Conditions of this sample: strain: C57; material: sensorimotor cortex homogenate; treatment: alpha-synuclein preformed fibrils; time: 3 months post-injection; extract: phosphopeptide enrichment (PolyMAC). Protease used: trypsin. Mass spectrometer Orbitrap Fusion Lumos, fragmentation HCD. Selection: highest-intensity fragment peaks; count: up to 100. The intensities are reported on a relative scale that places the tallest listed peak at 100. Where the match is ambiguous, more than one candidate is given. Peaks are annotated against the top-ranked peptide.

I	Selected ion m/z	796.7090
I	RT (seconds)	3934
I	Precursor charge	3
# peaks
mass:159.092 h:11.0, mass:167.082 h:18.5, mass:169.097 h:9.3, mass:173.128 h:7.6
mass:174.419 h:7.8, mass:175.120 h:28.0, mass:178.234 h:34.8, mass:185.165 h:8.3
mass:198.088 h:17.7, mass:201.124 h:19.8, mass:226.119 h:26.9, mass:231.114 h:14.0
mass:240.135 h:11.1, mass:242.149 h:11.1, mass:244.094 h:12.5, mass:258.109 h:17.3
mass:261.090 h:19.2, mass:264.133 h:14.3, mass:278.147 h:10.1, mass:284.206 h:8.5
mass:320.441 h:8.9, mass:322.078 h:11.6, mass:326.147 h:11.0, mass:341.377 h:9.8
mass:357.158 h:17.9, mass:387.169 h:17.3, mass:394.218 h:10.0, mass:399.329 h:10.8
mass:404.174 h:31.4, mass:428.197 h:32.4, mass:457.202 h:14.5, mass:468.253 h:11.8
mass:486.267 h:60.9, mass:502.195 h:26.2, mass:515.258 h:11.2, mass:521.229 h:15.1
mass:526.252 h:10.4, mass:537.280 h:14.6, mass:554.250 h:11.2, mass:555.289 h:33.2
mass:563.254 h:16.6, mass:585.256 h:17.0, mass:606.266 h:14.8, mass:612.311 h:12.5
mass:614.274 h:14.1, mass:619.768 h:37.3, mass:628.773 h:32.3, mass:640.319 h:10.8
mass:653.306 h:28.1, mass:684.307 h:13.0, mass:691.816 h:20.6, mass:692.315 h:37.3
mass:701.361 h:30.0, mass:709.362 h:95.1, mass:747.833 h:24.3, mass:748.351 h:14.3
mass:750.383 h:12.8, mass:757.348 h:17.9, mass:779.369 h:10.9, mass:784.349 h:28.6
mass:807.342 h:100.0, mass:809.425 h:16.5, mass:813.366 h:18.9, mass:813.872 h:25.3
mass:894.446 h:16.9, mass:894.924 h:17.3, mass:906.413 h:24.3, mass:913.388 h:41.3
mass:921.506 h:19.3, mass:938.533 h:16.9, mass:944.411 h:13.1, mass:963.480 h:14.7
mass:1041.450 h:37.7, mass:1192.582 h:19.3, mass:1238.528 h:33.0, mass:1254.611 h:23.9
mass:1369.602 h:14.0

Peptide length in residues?
The peptide has 23 residues.

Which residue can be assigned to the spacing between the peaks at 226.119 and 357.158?
The residue mass of methionine (M) is 131.040, which matches the gap of 131.039.

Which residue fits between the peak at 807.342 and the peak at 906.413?
The step is 99.071; valine (V) has residue mass 99.068 and matches it.

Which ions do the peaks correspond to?
486.267 [y5+] | 807.342 [y8+ +PGS[+79.9663]] | 404.174 [y8++] | 906.413 [y9+ +V] | 169.097 [b2+ +AP] | 226.119 [b3+ +G] | 357.158 [b4+ +M] | 428.197 [b5+ +A] | 653.306 [b7+ +PQ] | 784.349 [b8+ +M] | 913.388 [b9+ +E] | 1041.450 [b10+ +Q] | 555.289 [y6-H3PO4+] | 278.147 [y6-H3PO4++] | 612.311 [y7-H3PO4+] | 709.362 [y8-H3PO4+] | 921.506 [y10-H3PO4+] | 1238.528 [b12-H2O+] | 173.128 [int(SL-CO)] | 201.124 [int(SL)] | 258.109 [int(EQ)] | 261.090 [int(ME)] | 322.078 [int(PGS[+79.9663])]

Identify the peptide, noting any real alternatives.
- APGMAPQMEQQSLLVPGS[+79.9663]PGGQK (confident, 98%)

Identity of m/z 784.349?
The peak at m/z 784.349 is b8+: the first 8 residues (APGMAPQM), charge 1+.

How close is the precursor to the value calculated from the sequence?
Against the calculated m/z of 796.7078, the error is +1.5 ppm.

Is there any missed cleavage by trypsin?
No missed cleavages.

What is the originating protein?
Centrosomal protein of 170 kDa protein B (Cep170b, Q80U49), residues 636 to 658.